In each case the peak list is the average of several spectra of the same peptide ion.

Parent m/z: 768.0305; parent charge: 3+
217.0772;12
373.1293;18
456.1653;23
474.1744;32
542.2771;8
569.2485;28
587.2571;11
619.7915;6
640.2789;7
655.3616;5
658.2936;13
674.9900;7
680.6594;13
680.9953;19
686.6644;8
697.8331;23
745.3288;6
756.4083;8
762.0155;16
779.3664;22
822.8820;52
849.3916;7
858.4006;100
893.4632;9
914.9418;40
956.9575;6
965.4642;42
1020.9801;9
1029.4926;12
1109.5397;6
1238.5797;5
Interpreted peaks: 217.0772 a2, 373.1293 b3, 456.1653 b4-H2O, 474.1744 b4, 542.2771 y4, 569.2485 b5-H2O, 587.2571 b5, 619.7915 y10^2, 640.2789 b6-H2O, 655.3616 y5, 658.2936 b6, 686.6644 y18^3, 697.8331 y12^2, 745.3288 b7, 756.4083 y6, 762.0155 prec-H2O^3, 779.3664 y13^2, 822.8820 y14^2, 849.3916 y15-H2O^2, 858.4006 y15^2, 893.4632 y7, 914.9418 y16^2, 956.9575 y17-NH3^2, 965.4642 y17^2, 1020.9801 y18-NH3^2, 1029.4926 y18^2, 1109.5397 y9, 1238.5797 y10
Peptide candidates: {"DEQTLASYGVETDHTIHMVR": "secure"}
Mods: none | Chemical formula: C97H152N28O35S | Calculated mass: 2301.0696 Da | Share of listed intensity explained: 93% | Bond coverage: 13 of 19 | Order taken from the database: D1-E2, G9-V10, T12-D13, H17-R20

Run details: The sample derives from Zea mays. Fragmentation mode: CID.